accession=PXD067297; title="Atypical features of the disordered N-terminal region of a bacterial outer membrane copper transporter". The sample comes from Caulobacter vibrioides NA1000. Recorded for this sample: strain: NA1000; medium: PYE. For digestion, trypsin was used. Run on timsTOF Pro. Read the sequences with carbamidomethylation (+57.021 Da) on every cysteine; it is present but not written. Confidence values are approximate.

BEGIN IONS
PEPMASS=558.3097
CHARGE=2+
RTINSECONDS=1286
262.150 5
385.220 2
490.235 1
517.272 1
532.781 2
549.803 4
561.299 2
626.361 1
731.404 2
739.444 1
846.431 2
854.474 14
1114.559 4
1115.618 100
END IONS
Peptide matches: {"LRDGLALDSR": "99%"}
Mods: none; Elemental formula: C46H82N16O16; Theoretical neutral mass: 1114.6095 Da; Explained intensity: 94%; Bonds covered: 6 of 9; Species: Caulobacter vibrioides
Ion assignments: parent = 1115.618, b8 = 854.474, y2 = 262.150, parent-NH3(2+) = 549.803, y5 = 561.299, b3 = 385.220, y8 = 846.431, y7 = 731.404, b7 = 739.444, b6 = 626.361